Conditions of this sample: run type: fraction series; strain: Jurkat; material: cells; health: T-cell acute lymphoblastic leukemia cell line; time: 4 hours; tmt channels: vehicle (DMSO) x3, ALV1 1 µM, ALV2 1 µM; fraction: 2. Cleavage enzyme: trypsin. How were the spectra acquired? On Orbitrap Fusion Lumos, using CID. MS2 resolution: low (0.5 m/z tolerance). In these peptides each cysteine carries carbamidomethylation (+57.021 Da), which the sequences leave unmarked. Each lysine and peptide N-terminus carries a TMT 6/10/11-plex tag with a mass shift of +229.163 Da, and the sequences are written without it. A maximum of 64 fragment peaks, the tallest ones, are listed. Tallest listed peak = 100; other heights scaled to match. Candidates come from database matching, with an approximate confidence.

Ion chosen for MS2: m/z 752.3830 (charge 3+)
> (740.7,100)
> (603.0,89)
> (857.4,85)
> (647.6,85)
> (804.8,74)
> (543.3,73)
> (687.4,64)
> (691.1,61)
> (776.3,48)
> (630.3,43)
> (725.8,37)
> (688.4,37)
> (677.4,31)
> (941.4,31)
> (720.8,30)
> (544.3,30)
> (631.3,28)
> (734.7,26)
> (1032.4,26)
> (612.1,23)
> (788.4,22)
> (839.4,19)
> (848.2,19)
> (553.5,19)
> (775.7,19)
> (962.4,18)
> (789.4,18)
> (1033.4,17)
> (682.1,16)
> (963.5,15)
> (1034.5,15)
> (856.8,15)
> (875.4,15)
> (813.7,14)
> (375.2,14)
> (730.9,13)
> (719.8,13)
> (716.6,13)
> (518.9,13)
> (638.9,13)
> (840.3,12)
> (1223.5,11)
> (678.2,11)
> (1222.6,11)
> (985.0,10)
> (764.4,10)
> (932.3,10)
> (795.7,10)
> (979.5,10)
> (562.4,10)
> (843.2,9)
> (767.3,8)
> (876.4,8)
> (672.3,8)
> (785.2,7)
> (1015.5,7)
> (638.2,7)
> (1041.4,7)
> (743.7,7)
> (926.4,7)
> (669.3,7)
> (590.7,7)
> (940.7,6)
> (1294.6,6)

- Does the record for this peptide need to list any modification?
  No, nothing to report.

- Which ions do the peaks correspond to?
  y3+ 375.2, y5+ 543.3, y6+ 630.3, y7+ 687.4, y8+ 788.4, y9+ 875.4, y14++ 638.9, y18++ 839.4, y20++ 926.4, b5+ 677.4, b6+ 764.4, b8+ 979.5, b9++ 518.9, b10++ 562.4, b11+ 1222.6, b11++ 612.1, b12++ 647.6, b13++ 691.1, b14++ 734.7, b15++ 785.2, b17++ 856.8, b19++ 941.4, b20++ 985.0, b21++ 1041.4, y7-H2O+ 669.3, y11-H2O+ 1015.5, b11-H2O++ 603.0, b12-H2O++ 638.2, y10+ or b8-NH3+ 962.4, y5+ iso1 544.3, b5+ iso1 678.2, y7+ iso1 688.4, y9+ iso1 876.4

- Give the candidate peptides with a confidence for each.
  SSSSVSSQGSVASSTGSPASIR
Confidence: 0.99

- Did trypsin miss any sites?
  None present.

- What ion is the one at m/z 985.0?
  For m/z 985.0, the assignment is b20++: the first 20 residues (SSSSVSSQGSVASSTGSPAS), charge 2+.

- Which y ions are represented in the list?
  y3, y5, y6, y7, y8, y9, y14, y18 and y20.